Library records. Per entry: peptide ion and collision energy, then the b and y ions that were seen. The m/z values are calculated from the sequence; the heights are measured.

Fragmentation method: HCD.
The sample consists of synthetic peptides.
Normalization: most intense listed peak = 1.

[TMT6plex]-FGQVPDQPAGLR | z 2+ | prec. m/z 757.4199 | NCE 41
ion 1137.601: 0.150 y(11)
ion 1001.525: 0.120 b(7)
ion 952.521: 0.030 y(9)
ion 873.467: 0.320 b(6)
ion 853.453: 0.290 y(8)
ion 758.440: 0.020 b(5)
ion 661.387: 0.470 b(4)
ion 641.373: 1.000 y(6)
ion 562.319: 0.890 b(3)
ion 513.314: 0.210 y(5)
ion 434.260: 0.220 b(2)
ion 416.262: 0.020 y(4)
ion 377.239: 0.250 b(1)
ion 345.224: 0.050 y(3)
ion 175.119: 0.350 y(1)

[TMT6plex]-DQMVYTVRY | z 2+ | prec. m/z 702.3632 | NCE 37
ion 1066.544: 0.050 b(7)
ion 1059.529: 0.250 y(8)
ion 967.476: 0.140 b(6)
ion 931.471: 0.070 y(7)
ion 866.428: 0.250 b(5)
ion 800.430: 0.070 y(6)
ion 703.365: 1.000 b(4)
ion 701.362: 0.080 y(5)
ion 611.826: 0.100 b(8)^2
ion 604.296: 0.510 b(3)
ion 538.298: 0.080 y(4)
ion 473.256: 0.240 b(2)
ion 437.251: 0.040 y(3)
ion 345.197: 0.280 b(1)
ion 338.182: 0.060 y(2)
ion 182.081: 0.020 y(1)

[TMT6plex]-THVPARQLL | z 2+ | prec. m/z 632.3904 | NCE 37
ion 933.563: 0.320 y(8)
ion 891.536: 0.020 b(6)
ion 796.504: 0.230 y(7)
ion 735.435: 0.050 b(5)
ion 697.436: 0.810 y(6)
ion 664.398: 0.020 b(4)
ion 600.383: 0.020 y(5)
ion 567.345: 1.000 b(3)
ion 566.843: 0.210 b(8)^2
ion 529.346: 0.040 y(4)
ion 510.301: 0.200 b(7)^2
ion 468.277: 0.700 b(2)
ion 467.285: 0.060 y(8)^2
ion 446.272: 0.500 b(6)^2
ion 373.245: 0.010 y(3)
ion 368.221: 0.050 b(5)^2
ion 332.703: 0.040 b(4)^2
ion 331.218: 0.440 b(1)
ion 245.186: 0.040 y(2)
ion 132.102: 0.040 y(1)

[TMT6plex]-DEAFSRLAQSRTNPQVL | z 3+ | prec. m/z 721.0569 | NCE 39
ion 1226.685: 0.070 y(11)
ion 1113.601: 0.090 y(10)
ion 1042.564: 0.040 y(9)
ion 914.505: 0.060 y(8)
ion 908.987: 0.150 y(16)^2
ion 901.971: 0.060 b(14)^2
ion 844.466: 0.100 y(15)^2
ion 796.423: 0.180 b(12)^2
ion 779.377: 0.160 b(5)
ion 692.345: 0.340 b(4)
ion 667.849: 0.150 b(10)^2
ion 624.333: 0.170 b(9)^2
ion 560.303: 0.150 b(8)^2
ion 545.277: 0.560 b(3)
ion 474.240: 0.420 b(2)
ion 468.243: 0.250 b(6)^2
ion 456.282: 0.090 y(4)
ion 345.197: 1.000 b(1)
ion 231.170: 0.190 y(2)
ion 132.102: 0.180 y(1)

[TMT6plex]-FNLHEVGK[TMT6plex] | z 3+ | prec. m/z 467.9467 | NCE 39
ion 798.467: 0.050 y(5)
ion 741.424: 0.060 b(4)
ion 661.408: 0.320 y(4)
ion 604.366: 1.000 b(3)
ion 532.366: 0.600 y(3)
ion 491.282: 0.900 b(2)
ion 435.737: 0.110 b(5)^2
ion 433.297: 0.670 y(2)
ion 399.737: 0.030 y(5)^2
ion 377.239: 0.100 b(1)
ion 376.276: 0.130 y(1)
ion 371.216: 0.210 b(4)^2

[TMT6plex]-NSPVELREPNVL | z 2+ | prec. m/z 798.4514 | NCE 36
ion 1252.690: 0.450 y(11)
ion 1165.658: 0.730 y(10)
ion 1068.605: 0.070 y(9)
ion 1025.594: 0.040 b(7)
ion 969.536: 0.150 y(8)
ion 869.493: 0.280 b(6)
ion 840.494: 0.850 y(7)
ion 756.409: 1.000 b(5)
ion 732.904: 0.340 b(11)^2
ion 727.410: 0.200 y(6)
ion 683.370: 0.680 b(10)^2
ion 627.366: 0.400 b(4)
ion 626.348: 0.080 b(9)^2
ion 577.822: 0.420 b(8)^2
ion 528.298: 0.040 b(3)
ion 513.301: 0.530 b(7)^2
ion 442.266: 0.230 y(4)
ion 431.245: 0.930 b(2)
ion 345.213: 0.100 y(3)
ion 344.213: 0.990 b(1)
ion 231.170: 0.080 y(2)
ion 132.102: 0.020 y(1)